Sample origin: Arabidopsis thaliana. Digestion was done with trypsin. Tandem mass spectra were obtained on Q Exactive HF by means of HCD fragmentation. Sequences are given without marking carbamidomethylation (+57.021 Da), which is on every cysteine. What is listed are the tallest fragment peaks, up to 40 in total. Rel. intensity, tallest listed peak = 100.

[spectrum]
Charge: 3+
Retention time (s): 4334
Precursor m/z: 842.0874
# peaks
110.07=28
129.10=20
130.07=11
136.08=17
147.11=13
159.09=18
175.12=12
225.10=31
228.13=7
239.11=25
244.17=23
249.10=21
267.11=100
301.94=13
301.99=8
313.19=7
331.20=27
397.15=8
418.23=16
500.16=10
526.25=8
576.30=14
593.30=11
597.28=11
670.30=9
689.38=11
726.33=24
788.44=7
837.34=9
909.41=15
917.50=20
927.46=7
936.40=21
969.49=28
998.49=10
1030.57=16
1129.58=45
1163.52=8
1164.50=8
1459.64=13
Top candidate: HEPTNEEVKSDEVIEVLSASPSK
Est. probability: 99%
Formula: C107H174N28O42 | Calculated mass: 2523.2340 Da | Precursor error: +2.5 ppm | Matched intensity: 58% | Backbone bonds with an ion: 11 of 22 | Precursor neutral mass: 2523.240 Da | Order not shown by the fragments: H1-E2, P3-E7, K9-V13, S18-A19, P21-S22
Peak assignments: y1 = 147.11; y3 = 331.20; y4 = 418.23; y6 = 576.30; y7 = 689.38; y8 = 788.44; y9 = 917.50; y10 = 1030.57; y21^2+ = 1129.58; b2 = 267.11; b7 = 837.34; b8 = 936.40; y1-H2O = 129.10; y3-H2O = 313.19; b2-H2O = 249.10; a2 = 239.11; internal PTNEEV = 670.30; H immonium = 110.07